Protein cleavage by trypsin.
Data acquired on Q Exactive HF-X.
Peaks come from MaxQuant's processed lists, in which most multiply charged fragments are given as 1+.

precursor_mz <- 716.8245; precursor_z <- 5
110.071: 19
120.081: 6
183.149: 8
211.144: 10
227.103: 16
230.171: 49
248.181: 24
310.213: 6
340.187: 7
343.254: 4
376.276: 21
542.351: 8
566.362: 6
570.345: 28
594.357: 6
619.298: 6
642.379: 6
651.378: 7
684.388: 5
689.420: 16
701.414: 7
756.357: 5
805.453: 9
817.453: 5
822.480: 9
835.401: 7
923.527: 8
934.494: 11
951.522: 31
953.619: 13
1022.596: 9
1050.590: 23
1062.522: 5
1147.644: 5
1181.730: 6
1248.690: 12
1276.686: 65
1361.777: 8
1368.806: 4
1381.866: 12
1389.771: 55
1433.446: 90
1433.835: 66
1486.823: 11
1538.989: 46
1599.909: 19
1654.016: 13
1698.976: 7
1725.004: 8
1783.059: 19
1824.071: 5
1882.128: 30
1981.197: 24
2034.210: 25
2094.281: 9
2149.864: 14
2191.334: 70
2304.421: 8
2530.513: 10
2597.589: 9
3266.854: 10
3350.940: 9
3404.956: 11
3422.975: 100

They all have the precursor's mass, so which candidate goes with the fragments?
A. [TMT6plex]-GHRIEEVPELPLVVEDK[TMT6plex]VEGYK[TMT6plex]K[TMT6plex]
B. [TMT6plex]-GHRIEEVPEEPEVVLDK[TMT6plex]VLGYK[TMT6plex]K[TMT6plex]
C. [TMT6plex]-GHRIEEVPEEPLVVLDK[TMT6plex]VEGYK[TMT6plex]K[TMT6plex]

Option: A; peptide: [TMT6plex]-GHRIEEVPELPLVVEDK[TMT6plex]VEGYK[TMT6plex]K[TMT6plex]. Matched fragment ions of the b and y series: 21 for A, 9 for B and 12 for C.

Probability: 99%
Assignments: 2191.33 [y13], 1276.69 [b9], 1389.77 [b10], 230.17 [tag ion], 1538.99 [y7], 951.52 [b6], 1882.13 [y10], 1981.20 [y11], 1050.59 [b7], 376.28 [y1], 1783.06 [y9], 110.07 [immonium H], 1599.91 [b12], 227.10 [PE internal], 1654.02 [y8], 953.62 [y4], 1248.69 [a9], 934.49 [b6-17], 1486.82 [b11], 2530.51 [y16], 211.14 [LP internal], 1022.60 [a7], 2094.28 [y12], 822.48 [b5], 805.45 [b5-17], 1361.78 [a10], 923.53 [a6], 2304.42 [y14], 183.15 [LP-28 internal], 340.19 [PEL internal], 1698.98 [b13], 1181.73 [y6], 310.21 [PLV internal], 1147.64 [b8]